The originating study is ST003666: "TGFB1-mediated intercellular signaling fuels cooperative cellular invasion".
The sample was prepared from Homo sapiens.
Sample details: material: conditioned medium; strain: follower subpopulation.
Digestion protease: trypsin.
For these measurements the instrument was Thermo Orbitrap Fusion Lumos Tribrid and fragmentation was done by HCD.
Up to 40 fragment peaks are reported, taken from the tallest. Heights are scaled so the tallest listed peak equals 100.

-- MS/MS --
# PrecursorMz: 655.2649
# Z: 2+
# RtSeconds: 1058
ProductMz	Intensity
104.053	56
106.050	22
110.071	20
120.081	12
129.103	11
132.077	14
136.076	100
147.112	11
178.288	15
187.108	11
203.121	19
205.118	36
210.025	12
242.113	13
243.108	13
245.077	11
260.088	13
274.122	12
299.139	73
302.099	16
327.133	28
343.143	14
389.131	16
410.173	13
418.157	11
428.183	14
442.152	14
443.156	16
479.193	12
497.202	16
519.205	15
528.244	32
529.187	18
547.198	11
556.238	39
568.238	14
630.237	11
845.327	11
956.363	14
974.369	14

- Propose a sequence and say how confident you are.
  YYTSASGDEMVS [99%]

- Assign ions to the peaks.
  y1 at 106.05; y2 at 205.12; b2 at 327.13; b3 at 428.18; b8 at 845.33; b9 at 974.37; y2-18 at 187.11; b3-18 at 410.17; b4-18 at 497.20; b5-18 at 568.24; b9-18 at 956.36; a2 at 299.14; DE internal at 245.08; SGD internal at 260.09; GDE internal at 302.10; SGDE internal at 389.13; immonium M at 104.05; immonium Y at 136.08

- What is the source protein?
  Heat shock protein HSP 90-alpha (HSP90AA1, P07900), residues 465 to 476.